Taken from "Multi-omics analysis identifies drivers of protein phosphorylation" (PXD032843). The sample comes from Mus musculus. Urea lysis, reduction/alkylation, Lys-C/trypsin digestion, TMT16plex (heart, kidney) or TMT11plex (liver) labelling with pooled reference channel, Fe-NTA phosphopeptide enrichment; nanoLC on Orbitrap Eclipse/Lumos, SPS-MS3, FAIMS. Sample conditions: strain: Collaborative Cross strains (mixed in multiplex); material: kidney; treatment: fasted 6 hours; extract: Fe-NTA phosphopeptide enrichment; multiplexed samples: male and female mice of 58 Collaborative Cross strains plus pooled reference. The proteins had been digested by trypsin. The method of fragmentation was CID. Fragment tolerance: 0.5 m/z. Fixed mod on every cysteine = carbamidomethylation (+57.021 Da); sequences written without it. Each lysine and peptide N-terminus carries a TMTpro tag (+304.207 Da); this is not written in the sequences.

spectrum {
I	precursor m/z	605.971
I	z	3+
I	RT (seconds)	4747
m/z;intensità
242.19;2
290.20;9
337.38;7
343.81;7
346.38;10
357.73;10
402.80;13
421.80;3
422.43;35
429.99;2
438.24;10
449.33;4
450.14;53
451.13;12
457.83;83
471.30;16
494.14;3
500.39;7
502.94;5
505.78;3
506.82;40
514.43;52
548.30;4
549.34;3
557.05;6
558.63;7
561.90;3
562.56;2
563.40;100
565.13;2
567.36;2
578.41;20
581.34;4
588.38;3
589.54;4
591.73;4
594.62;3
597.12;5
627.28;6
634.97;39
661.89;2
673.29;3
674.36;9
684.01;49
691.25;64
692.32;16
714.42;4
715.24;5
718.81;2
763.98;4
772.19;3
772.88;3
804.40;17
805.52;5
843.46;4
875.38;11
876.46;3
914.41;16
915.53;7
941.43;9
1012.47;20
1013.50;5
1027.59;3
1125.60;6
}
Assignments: y2+ 290.20; y5++ 346.38; b4-H3PO4++ 357.73; y6++ 402.80; y7++ 438.24; y3+ 450.14; y3+ isotope 451.13; b6-H3PO4++ 457.83; b5++ 471.30; y8++ 502.94; b6++ 506.82; b7-H3PO4++ 514.43; b7++ 563.40; b8-H3PO4++ 578.41; b8++ 627.28; b9-H3PO4++ 634.97; y5-H2O+ 673.29; y5-NH3+ 674.36; b9++ 684.01; y5+ 691.25; y5+ isotope 692.32; b4-H3PO4+ 714.42; b10++ 763.98; y6+ 804.40; y6+ isotope 805.52; b5-H3PO4+ 843.46; y7+ 875.38; y7+ isotope 876.46; b6-H3PO4+ 914.41; b6-H3PO4+ isotope 915.53; b5+ 941.43; b6+ 1012.47; b6+ isotope 1013.50; b7-H3PO4+ 1027.59; b7+ 1125.60
Candidate sequences:
#1 NLS[+79.9663]LEAIQLCDR | 99%
Modifications: phosphorylation on S3
Chemical formula: C67[13C]7H128N19[15N]2O27PS
Theoretical neutral mass: 1814.8922 Da
Species: Mus musculus
Precursor neutral mass: 1814.891 Da
Residues whose order the peaks leave open: N1-L4, D11-R12